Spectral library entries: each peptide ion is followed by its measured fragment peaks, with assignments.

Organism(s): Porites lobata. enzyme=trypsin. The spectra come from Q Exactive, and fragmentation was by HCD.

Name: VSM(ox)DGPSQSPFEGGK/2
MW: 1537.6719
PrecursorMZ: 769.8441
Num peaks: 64
129.102 16 y1-H2O
130.086 5 y1-NH3
138.055 13
147.113 17 y1
154.050 6
168.066 6
171.076 6
175.119 21
178.053 22
181.061 11
187.108 17 b2
199.071 6
204.087 11
204.135 18 y2
210.025 12
216.098 100
226.118 10
235.075 12
261.156 56 y3
263.070 31
272.106 6
290.117 6
315.166 28
320.090 6 internal-M(ox)DG
333.155 15
339.203 11
350.102 18 internal-SM(ox)D
370.171 6 internal-GPSQ
372.188 5 y4-H2O
384.188 10
390.199 23 y4
393.180 12
402.198 16
407.123 12 internal-SM(ox)DG
449.170 12 b4
488.180 11 b5-H2O
517.250 6 y10++
561.283 6
569.304 33
612.820 27
634.319 76 y6
638.330 9
641.339 20
667.789 6 y13-H2O++
676.791 12 y13++
698.358 33
720.307 9 y14++
721.351 63 y7
751.351 6
760.835 6 prec-H2O++
799.402 33
832.380 13 y8-NH3
849.409 6 y8
927.459 16
936.445 8 y9
1033.494 60 y10
1040.546 5
1090.515 49 y11
1137.600 69
1150.512 20
1205.545 29 y12
1207.554 9
1224.634 41
1323.694 12
Reliability: firm

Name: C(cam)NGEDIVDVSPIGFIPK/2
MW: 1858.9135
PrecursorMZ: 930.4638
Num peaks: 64
129.102 21 y1-H2O
130.087 10 y1-NH3
133.043 19 a1
136.076 20
147.113 21 y1
159.092 12
175.119 11
178.053 9
183.149 14 internal-PI-CO
184.072 17
201.123 10 internal-DI-CO
210.025 26
211.144 14 internal-PI
213.160 9 internal-IV
226.118 9
226.155 18 y2-H2O
229.118 8 internal-DI
230.060 24
242.114 8
244.166 100 y2
253.129 8
258.054 19 b2-NH3
275.081 45 b2
302.098 10 internal-GED
304.166 9
315.076 15 b3-NH3
332.102 26 b3
357.249 27 y3
415.234 14 internal-PIGF
416.123 10
416.143 8 internal-NGED
433.150 7 a4
444.117 14 b4-NH3
461.145 27 b4
500.324 7
502.266 14
528.318 20 internal-PIGFI
530.168 8
541.135 17
558.161 17 b5-H2O
559.145 40 b5-NH3
561.340 19 y5
576.172 38 b5
615.347 19
644.231 8
661.261 19 a6
671.247 11 b6-H2O
672.229 19 b6-NH3
689.257 13 b6
694.460 13
716.365 10
771.301 8 b7-NH3
771.477 39 y7
829.445 18
858.508 66 y8
903.352 9 b8
928.512 10
957.576 30 y9
1072.604 76 y10
1151.575 12
1171.672 79 y11
1284.754 16 y12
1399.785 24 y13
1585.840 14 y15
Reliability: firm

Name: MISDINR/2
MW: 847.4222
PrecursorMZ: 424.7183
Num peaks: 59
61.011 2
67.145 2
70.066 4
72.081 9
74.061 3
84.045 5
84.081 1
86.097 84 imm L/I
87.056 3 imm N
97.394 2
101.071 1
102.055 3
104.053 41 imm M
110.072 2
112.087 2 imm R-NH3
120.081 48
129.102 3
136.075 2
143.118 2
147.113 2
158.092 2 y1-NH3
159.092 1
166.086 2
169.134 2
172.115 35
173.128 25 internal-IS-CO
175.119 9 y1
185.165 2
187.144 2
191.118 17
201.123 7 internal-IS
210.025 6
211.009 12
212.021 6
213.005 9
215.139 2
217.137 100 a2
219.113 7
226.082 2
245.132 9 b2
255.145 3
272.135 3 y2-NH3
278.627 3
280.129 3
289.162 3 y2
304.162 5
334.144 2
343.209 6
378.198 2
398.664 3
402.246 20 y3
449.236 3
458.235 4
517.273 4 y4
604.305 46 y5
630.284 11
649.352 4
701.318 3
717.390 5 y6
Reliability: firm